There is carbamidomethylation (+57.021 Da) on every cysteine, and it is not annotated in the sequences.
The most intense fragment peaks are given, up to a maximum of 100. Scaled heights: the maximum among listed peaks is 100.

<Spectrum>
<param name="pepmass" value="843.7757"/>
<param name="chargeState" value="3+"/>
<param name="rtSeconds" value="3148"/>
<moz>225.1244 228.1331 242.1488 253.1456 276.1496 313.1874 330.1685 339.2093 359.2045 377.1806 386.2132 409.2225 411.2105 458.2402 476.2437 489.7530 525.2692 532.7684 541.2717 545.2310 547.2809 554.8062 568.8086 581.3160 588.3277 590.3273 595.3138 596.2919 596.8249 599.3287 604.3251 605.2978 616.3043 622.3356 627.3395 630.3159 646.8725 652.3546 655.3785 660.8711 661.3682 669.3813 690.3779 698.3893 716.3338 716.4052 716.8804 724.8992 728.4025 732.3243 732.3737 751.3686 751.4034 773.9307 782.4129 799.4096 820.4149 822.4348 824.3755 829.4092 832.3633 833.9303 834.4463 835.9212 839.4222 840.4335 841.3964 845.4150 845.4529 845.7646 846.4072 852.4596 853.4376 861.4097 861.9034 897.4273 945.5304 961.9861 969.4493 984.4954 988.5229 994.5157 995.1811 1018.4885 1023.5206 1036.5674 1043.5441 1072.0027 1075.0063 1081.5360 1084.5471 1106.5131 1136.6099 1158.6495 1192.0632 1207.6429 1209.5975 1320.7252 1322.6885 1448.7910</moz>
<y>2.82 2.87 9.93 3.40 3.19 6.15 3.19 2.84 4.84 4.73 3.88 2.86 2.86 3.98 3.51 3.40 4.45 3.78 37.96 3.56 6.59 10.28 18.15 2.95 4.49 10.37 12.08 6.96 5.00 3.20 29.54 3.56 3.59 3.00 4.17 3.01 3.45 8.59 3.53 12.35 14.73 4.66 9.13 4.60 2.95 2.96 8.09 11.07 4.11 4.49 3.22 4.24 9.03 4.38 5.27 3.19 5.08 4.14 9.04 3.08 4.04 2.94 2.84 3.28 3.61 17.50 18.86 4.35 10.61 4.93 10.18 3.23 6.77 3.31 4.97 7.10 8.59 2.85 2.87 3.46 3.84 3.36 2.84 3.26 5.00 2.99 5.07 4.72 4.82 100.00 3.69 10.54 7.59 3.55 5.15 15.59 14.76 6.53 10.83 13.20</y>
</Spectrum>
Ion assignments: 476.2437 is y5; 690.3779 is y7 +TL; 853.4376 is y8 +Y; 984.4954 is y9 +M; 1081.5360 is y10 +P; 541.2717 is y10++; 1209.5975 is y11 +Q; 605.2978 is y11++; 1322.6885 is y12 +L; 839.4222 is y16++; 595.3138 is b6; 751.4034 is b8 +GV; 852.4596 is b9 +T; 1023.5206 is b11 +GN; 1136.6099 is b12 +L; 568.8086 is b12++; 1207.6429 is b13 +A; 604.3251 is b13++; 1320.7252 is b14 +L; 660.8711 is b14++; 1448.7910 is b15 +Q; 724.8992 is b15++; 458.2402 is y5-H2O; 596.2919 is y11-H2O++; 834.4463 is b9-H2O; 652.3546 is b14-NH3++; 961.9861 is b19-H2O++; 228.1331 is int(NL); 242.1488 is int(LQ); 313.1874 is int(ALQ); 661.3682 is b14++ isotope
Putative peptide: SHLGSLGVTGNLALQPMYTLSGGQK
Chance of being right: 99%
Calculated monoisotopic mass: 2528.3057 Da
Mass error: -0.2 ppm
Explained intensity: 53%
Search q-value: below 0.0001
Order not shown by the fragments: S1-L6, G7-V8, G10-N11, T19-L20, S21-K25

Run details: The material is from Arabidopsis thaliana. Recorded for this sample: extract: IgG bead affinity purification, in-gel tryptic digest. Peptides were produced with trypsin as the protease. The spectra were recorded on maXis.